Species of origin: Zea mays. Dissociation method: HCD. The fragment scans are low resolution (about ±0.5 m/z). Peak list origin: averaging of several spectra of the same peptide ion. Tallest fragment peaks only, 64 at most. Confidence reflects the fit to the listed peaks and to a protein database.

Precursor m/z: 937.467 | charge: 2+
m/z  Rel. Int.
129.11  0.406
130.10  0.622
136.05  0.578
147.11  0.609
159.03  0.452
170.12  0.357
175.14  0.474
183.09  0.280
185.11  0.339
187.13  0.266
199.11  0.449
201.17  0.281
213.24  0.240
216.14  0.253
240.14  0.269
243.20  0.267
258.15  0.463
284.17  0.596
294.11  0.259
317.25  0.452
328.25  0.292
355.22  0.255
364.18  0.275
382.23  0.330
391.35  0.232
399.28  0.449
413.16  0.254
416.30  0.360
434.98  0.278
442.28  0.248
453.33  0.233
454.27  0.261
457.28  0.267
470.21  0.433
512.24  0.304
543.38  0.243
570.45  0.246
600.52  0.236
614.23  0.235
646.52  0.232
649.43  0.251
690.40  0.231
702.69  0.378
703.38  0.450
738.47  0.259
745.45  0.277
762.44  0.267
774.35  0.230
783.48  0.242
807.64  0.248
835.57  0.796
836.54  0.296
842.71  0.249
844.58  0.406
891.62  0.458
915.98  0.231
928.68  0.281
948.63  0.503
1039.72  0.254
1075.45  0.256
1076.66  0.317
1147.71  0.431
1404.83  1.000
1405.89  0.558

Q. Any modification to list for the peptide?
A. Yes. To report: carbamidomethylation on C6.

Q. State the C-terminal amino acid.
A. Lysine, symbol K.

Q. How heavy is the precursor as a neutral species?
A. That works out to 1872.919 Da: (m/z − 1.00728) × 2.

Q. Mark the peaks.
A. 147.11 [y1]; 317.25 [y3]; 416.30 [y4]; 835.57 [y8]; 948.63 [y9]; 1076.66 [y10]; 1147.71 [y11]; 1404.83 [y13]; 738.47 [y14^2+]; 844.58 [y16^2+]; 284.17 [b2]; 399.28 [b3]; 470.21 [b4]; 129.11 [y1-H2O]; 130.10 [y1-NH3]; 243.20 [y2-NH3]; 442.28 [a4]; 928.68 [precursor-H2O^2+]; 836.54 [y8 13C]; 1405.89 [y13 13C]

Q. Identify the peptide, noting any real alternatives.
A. WPDAPC[Carbamidomethyl]AQLGSQFVGLK
Reliability: almost certain
Also possible: none close

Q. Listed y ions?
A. y1, y3, y4, y8, y9, y10, y11, y13, y14 and y16.

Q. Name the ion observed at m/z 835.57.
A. The peak at m/z 835.57 is y8: the last 8 residues (GSQFVGLK), charge 1+.

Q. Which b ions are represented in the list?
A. b2, b3 and b4.